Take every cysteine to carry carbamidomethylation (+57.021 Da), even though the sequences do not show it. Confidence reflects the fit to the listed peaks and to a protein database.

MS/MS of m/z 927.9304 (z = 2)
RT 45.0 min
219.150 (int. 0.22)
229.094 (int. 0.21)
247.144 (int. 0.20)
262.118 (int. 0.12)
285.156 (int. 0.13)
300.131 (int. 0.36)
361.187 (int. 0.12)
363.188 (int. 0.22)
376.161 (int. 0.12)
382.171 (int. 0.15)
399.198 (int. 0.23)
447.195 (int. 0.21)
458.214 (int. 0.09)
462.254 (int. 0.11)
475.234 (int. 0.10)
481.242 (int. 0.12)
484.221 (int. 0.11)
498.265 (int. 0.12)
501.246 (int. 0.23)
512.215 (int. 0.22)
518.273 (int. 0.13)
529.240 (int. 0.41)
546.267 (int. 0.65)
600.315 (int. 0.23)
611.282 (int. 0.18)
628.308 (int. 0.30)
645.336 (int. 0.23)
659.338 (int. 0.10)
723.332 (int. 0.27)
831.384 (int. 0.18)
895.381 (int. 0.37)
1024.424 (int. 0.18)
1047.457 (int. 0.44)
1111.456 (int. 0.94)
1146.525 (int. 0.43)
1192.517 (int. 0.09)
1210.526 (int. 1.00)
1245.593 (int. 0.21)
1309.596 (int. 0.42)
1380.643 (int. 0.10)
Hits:
- VFNNAVVSEGDGGM[Oxidation]VSEK (99%)
Modified residues: oxidation on M14; Elemental formula: C77H123N21O30S; Calculated mass: 1853.8465 Da; Error: -0.2 ppm; Share of listed intensity explained: 86%; Cleavages seen: 11 of 17; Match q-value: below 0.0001; Stretches of unproven order: V1-F2, G10-D11, G12-M14, S16-K18
Marked peaks:
- 219.150: a2
- 229.094: internal NN
- 247.144: b2
- 262.118: internal FN
- 285.156: internal NAV
- 300.131: internal NNA
- 361.187: b3
- 363.188: y3
- 376.161: internal FNN
- 399.198: internal NNAV
- 447.195: internal FNNA
- 462.254: y4
- 475.234: b4
- 518.273: a5
- 529.240: b5-NH3
- 546.267: b5
- 628.308: b6-NH3
- 645.336: b6
- 659.338: y7-CH4SO
- 723.332: y7
- 831.384: y9-CH4SO
- 895.381: y9
- 1024.424: y10
- 1047.457: y11-CH4SO
- 1111.456: y11
- 1146.525: y12-CH4SO
- 1192.517: y12-H2O
- 1210.526: y12
- 1245.593: y13-CH4SO
- 1309.596: y13
- 1380.643: y14

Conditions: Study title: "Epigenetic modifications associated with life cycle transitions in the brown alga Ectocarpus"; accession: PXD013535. Sample from Ectocarpus siliculosus. Experimental condition: strain: Ec32; material: histones from isolated nuclei; extract: acid-extracted histones, SDS-PAGE gel band, protease digest. The protease here was trypsin. Fragment spectra were generated by HCD and measured on Q Exactive HF-X.